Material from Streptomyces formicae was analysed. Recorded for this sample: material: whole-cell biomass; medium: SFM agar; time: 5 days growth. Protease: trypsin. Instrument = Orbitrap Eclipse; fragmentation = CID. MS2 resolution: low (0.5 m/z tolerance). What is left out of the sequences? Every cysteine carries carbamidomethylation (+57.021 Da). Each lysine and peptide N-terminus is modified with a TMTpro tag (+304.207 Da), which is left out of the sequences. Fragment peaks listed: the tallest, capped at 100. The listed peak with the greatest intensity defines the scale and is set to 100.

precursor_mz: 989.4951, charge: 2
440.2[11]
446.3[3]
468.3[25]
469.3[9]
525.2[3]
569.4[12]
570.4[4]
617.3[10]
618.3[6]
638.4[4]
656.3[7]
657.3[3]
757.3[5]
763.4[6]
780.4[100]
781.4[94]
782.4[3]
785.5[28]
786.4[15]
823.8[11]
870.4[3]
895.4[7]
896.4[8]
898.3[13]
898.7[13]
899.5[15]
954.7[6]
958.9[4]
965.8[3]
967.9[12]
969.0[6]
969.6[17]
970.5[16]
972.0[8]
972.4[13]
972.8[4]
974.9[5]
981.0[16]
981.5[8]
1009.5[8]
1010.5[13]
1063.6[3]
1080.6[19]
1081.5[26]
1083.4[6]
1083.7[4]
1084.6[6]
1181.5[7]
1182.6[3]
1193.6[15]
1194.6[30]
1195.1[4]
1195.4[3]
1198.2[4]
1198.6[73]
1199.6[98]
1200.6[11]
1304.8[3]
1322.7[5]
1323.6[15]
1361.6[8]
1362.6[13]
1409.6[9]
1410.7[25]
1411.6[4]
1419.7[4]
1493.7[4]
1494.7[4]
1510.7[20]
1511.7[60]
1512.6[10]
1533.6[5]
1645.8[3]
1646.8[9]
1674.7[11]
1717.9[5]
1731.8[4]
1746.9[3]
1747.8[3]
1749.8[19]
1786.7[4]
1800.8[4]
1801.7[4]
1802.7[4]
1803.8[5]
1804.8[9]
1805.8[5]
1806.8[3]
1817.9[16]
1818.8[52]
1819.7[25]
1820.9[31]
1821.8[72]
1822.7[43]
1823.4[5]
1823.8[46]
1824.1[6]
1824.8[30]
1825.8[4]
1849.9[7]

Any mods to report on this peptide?
No, there is none to report.

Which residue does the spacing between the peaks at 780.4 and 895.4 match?
Between the peaks lies a gap of 115.0, matching aspartate (D), for which the residue mass is 115.0.

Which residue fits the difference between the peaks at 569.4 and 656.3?
A difference of 86.9 is observed; it matches serine (S), residue mass 87.0.

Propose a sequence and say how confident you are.
YTSELANDYGNLASR, very high

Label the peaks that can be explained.
a1 = 440.2; y4 = 446.3; b1 = 468.3; b1 M+1 = 469.3; b2 = 569.4; b2 M+1 = 570.4; y6 = 617.3; b3-H2O = 638.4; b3 = 656.3; b3 M+1 = 657.3; y7-NH3 = 763.4; y7 = 780.4; b4 = 785.5; b4 M+1 = 786.4; y8 = 895.4; b6 = 969.6; y9 = 1009.5; y10-NH3 = 1063.6; y10 = 1080.6; b7 = 1083.7; b8-NH3 = 1181.5; b8-NH3 M+1 = 1182.6; y11 = 1193.6; b8 = 1198.6; y12 = 1322.7; b9 = 1361.6; y13 = 1409.6; y14-NH3 = 1493.7; y14-NH3 M+1 = 1494.7; y14 = 1510.7; b12 = 1645.8

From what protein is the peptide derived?
Methionine--tRNA ligase (metG, A0ABY3WHZ4), residues 365 to 379.

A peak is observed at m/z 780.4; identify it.
m/z 780.4 is labelled y7, which refers to the last 7 residues (YGNLASR), charge 1+.